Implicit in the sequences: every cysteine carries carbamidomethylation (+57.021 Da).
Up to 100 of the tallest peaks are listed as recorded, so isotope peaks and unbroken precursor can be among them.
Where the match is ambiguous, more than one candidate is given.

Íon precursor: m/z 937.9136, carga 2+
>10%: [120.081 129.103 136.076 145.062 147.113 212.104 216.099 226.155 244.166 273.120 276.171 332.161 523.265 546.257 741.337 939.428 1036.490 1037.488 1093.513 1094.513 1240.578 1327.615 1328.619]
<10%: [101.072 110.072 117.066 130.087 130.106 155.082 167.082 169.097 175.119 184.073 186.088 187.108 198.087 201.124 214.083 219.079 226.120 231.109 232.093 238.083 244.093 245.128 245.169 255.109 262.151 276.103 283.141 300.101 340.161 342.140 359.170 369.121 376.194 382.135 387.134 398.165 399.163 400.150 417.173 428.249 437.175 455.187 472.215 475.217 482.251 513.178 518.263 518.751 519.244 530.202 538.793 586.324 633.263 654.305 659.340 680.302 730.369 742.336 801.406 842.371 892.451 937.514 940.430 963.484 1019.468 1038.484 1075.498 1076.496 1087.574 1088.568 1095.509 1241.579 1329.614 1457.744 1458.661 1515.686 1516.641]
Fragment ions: 175.119: y1 +R, 262.151: y2 +S, 376.194: y3 +N, 523.265: y4 +F, 654.305: y5 +M, 741.337: y6 +S, 842.371: y7 +T, 1036.490: y9 +PP, 518.751: y9²⁺, 1093.513: y10 +G, 1240.578: y11 +F, 1327.615: y12 +S, 1458.661: y13 +M, 1515.686: y14 +G, 145.062: b2 +SG, 232.093: b3 +S, 417.173: b5 +QG, 245.128: y2-NH3, 359.170: y3-NH3, 1019.468: y9-NH3, 1075.498: y10-H2O, 1076.496: y10-NH3, 214.083: b3-H2O, 342.140: b4-H2O, 399.163: b5-H2O, 400.150: b5-NH3, 530.202: b6-H2O, 117.066: a2, 155.082: GP internal, 186.088: QG internal, 198.087: SQ-H2O internal, 216.099: SQ internal, 219.079: MS internal, 255.109: GSQ-H2O internal, 273.120: GSQ internal, 276.103: GMS internal, 101.072: imm. Q, 120.081: imm. F, 742.336: y6 isotope, 1037.488: y9 isotope, 1038.484: y9 2nd isotope, 1094.513: y10 isotope, 1095.509: y10 2nd isotope, 1241.579: y11 isotope, 1328.619: y12 isotope, 1329.614: y12 2nd isotope
Match: SGSQGMSFGPPTSMFNSR [high]
Mods: none
Elemental formula: C78H119N23O27S2
Error: +2.1 ppm
Intensity explained: 54%
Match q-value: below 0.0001
Protein's organism: Neurospora crassa
Measured neutral mass: 1873.813 Da

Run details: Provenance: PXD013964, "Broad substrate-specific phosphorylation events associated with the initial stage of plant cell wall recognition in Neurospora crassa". Organism: Neurospora crassa. Recorded for this sample: strain: FGSC 2489; genotype: wild type; medium: Vogel's salts, pre-grown on 2% sucrose; treatment: cellobiose; dose: 0.5%; time: 2 minute. Enzyme: trypsin. Analysis was carried out on Q Exactive.